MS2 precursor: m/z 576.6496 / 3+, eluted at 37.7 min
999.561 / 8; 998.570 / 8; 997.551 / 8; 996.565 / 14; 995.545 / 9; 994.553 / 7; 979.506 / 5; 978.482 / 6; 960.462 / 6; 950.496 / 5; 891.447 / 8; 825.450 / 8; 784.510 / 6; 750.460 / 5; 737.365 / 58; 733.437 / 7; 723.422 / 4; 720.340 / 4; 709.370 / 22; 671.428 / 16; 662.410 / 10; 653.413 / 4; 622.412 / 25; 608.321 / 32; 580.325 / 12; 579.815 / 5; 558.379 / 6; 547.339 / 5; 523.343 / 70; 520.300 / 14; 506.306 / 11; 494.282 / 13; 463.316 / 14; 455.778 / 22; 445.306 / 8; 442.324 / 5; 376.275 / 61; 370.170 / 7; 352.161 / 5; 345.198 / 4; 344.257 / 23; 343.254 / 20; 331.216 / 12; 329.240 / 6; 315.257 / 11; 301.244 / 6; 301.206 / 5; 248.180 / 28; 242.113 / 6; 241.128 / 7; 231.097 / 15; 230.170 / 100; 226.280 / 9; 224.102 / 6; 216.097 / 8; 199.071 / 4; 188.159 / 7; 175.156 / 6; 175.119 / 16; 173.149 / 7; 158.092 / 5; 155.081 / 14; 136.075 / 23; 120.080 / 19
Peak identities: 376.275 (y1 +K(+229.16)), 523.343 (y2 +F), 622.412 (y3 +V), 750.460 (y4 +Q), 331.216 (b1 +(+229.16)-T), 494.282 (b2 +Y), 608.321 (b3 +N), 737.365 (b4 +E), 891.447 (b6 +PG), 978.482 (b7 +S), 733.437 (y4-NH3), 720.340 (b4-NH3), 960.462 (b7-H2O), 580.325 (a3), 709.370 (a4), 224.102 (PGS-H2O internal), 242.113 (PGS internal), 370.170 (PGSQ internal), 120.080 (imm. F), 136.075 (imm. Y), 230.170 (tag ion)
Leading candidate: (+229.16)-TYNEPGSQVFK(+229.16)
Match probability: 99%
Monoisotopic mass: 1726.9296 Da
Precursor mass error: -1.5 ppm
Share of listed intensity explained: 55%
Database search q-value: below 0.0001
Species: Homo sapiens
Order not fixed by the main ion series: P5-G6

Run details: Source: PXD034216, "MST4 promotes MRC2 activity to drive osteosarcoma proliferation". Organism of origin: Homo sapiens. Recorded for this sample: strain: SaOS-2; material: osteosarcoma cells; tmt mix: MST4 overexpression and empty vector control, three replicates each. The protein sample was treated with trypsin for digestion. The measurements used Orbitrap Fusion as the mass spectrometer and HCD for fragmentation.